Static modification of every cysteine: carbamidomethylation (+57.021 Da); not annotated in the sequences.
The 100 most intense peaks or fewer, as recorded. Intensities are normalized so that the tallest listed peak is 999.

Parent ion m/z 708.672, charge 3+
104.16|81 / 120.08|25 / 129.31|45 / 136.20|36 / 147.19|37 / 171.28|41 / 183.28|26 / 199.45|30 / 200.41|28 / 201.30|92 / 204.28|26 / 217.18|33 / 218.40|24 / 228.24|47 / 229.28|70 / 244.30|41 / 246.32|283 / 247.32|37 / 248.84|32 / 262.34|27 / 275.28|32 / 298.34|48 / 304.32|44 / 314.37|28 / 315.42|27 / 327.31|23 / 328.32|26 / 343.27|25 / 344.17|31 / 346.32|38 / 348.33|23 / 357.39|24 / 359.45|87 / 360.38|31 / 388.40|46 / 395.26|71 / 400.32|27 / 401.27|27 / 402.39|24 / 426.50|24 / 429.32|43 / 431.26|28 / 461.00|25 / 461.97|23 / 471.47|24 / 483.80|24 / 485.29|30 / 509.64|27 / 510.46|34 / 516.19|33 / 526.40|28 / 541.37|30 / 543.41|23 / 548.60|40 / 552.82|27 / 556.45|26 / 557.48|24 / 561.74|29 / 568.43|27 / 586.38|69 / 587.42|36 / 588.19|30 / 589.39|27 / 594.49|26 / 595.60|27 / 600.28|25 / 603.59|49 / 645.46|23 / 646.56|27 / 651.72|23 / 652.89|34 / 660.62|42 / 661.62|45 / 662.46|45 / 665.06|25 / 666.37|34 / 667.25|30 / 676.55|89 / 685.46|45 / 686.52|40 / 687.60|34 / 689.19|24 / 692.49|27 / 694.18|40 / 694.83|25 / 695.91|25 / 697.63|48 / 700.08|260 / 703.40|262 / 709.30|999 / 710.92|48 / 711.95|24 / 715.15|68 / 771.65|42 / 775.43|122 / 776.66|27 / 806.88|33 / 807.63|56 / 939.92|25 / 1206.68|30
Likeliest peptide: MNLSEEVDLEDYVARPDK picked at isotope +1
Est. probability: 65%
Runners-up: none of these, probability 35%
Precursor neutral mass: 2122.994 Da (M+1 peak)
Peak assignments: y1 = 147.19 | y2 = 262.34 | y5 = 586.38 | y6 = 685.46 | y10^2 = 603.59 | y16^2 = 939.92 | b2 = 246.32 | y1-H2O = 129.31 | b2-H2O = 228.24 | b2-NH3 = 229.28 | a6 = 676.55 | y3 or b3 = 359.45 | imm. Y = 136.20 | y5 iso1 = 587.42

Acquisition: Species listed for the study: Homo sapiens and Mus musculus. Sample details: genotype: Abca4-/-Rdh8-/- double knockout; material: retina. The proteins underwent trypsin digestion. Instrument used: Orbitrap Fusion Lumos. Fragmentation used: HCD. Expect fragment mass errors of up to 0.5 m/z.